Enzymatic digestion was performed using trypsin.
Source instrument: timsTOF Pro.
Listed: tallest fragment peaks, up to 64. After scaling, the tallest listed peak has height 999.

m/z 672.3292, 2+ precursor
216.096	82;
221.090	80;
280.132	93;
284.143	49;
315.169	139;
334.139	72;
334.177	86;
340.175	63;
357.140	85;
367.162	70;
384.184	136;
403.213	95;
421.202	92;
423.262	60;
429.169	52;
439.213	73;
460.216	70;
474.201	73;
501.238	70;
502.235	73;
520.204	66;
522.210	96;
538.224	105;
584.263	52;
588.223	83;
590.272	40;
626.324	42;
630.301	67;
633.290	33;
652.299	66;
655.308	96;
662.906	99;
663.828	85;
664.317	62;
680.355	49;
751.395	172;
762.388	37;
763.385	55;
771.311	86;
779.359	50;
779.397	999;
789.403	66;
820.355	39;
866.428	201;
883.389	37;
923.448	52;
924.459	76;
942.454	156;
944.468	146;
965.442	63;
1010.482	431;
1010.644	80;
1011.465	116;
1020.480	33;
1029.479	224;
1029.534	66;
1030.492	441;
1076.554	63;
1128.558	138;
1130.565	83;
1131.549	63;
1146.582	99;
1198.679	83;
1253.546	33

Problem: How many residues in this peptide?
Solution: The peptide has 12 residues.

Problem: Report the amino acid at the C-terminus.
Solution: Lysine (K).

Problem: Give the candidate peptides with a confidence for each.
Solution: GYISGDAEQLYK [0.99]

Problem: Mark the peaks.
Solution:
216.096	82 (?);
221.090	80 (b2);
280.132	93 (?);
284.143	49 (?);
315.169	139 (?);
334.139	72 (?);
334.177	86 (b3);
340.175	63 (?);
357.140	85 (?);
367.162	70 (?);
384.184	136 (?);
403.213	95 (?);
421.202	92 (b4);
423.262	60 (y3);
429.169	52 (?);
439.213	73 (?);
460.216	70 (b5-H2O);
474.201	73 (?);
501.238	70 (?);
502.235	73 (?);
520.204	66 (?);
522.210	96 (?);
538.224	105 (?);
584.263	52 (?);
588.223	83 (?);
590.272	40 (?);
626.324	42 (?);
630.301	67 (?);
633.290	33 (?);
652.299	66 (?);
655.308	96 (?);
662.906	99 (?);
663.828	85 (parent-NH3(2+));
664.317	62 (?);
680.355	49 (y5);
751.395	172 (y6);
762.388	37 (?);
763.385	55 (?);
771.311	86 (?);
779.359	50 (?);
779.397	999 (?);
789.403	66 (?);
820.355	39 (?);
866.428	201 (y7);
883.389	37 (?);
923.448	52 (y8);
924.459	76 (?);
942.454	156 (?);
944.468	146 (?);
965.442	63 (?);
1010.482	431 (y9);
1010.644	80 (?);
1011.465	116 (?);
1020.480	33 (?);
1029.479	224 (?);
1029.534	66 (?);
1030.492	441 (?);
1076.554	63 (?);
1128.558	138 (?);
1130.565	83 (?);
1131.549	63 (?);
1146.582	99 (?);
1198.679	83 (?);
1253.546	33 (?)

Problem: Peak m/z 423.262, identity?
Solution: The annotation at m/z 423.262 is y3, which stands for the last 3 residues (LYK), charge 1+.

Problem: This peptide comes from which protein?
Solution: RagB/SusD domain protein (Fjoh_4499, A5FBC2), residues 347 to 358.

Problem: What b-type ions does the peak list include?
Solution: b2, b3 and b4.